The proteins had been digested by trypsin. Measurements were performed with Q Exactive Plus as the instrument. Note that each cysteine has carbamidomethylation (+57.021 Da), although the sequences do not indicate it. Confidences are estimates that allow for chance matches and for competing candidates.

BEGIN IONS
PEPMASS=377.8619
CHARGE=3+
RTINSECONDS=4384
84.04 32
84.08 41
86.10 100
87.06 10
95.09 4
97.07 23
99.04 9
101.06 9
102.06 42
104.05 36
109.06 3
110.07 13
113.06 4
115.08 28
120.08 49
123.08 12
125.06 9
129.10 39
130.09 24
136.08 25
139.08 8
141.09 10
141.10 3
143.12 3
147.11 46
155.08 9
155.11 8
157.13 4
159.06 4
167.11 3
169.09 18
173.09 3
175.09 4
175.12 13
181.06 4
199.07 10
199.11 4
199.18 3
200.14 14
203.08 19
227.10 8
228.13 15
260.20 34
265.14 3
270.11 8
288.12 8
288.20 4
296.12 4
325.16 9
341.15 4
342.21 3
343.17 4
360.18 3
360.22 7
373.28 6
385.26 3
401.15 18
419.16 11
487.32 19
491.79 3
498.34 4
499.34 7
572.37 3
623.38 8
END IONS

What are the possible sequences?
MATDPENIIK, probability 0.99

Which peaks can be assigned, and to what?
- y1, 147.11
- y2, 260.20
- y3, 373.28
- y4, 487.32
- b2, 203.08
- b4, 419.16
- y1-H2O, 129.10
- y1-NH3, 130.09
- b4-H2O, 401.15
- a2, 175.09
- internal ATD-H2O, 270.11
- internal ATD, 288.12
- internal PEN, 341.15
- immonium E-H2O, 84.04
- immonium K-NH3, 84.08
- immonium L/I, 86.10
- immonium N, 87.06
- immonium E, 102.06
- immonium M, 104.05

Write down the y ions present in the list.
y1, y2, y3 and y4.

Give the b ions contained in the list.
b2 and b4.

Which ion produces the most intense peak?
The peak at m/z 86.10 belongs to immonium L/I, i.e. the immonium ion of leucine or isoleucine.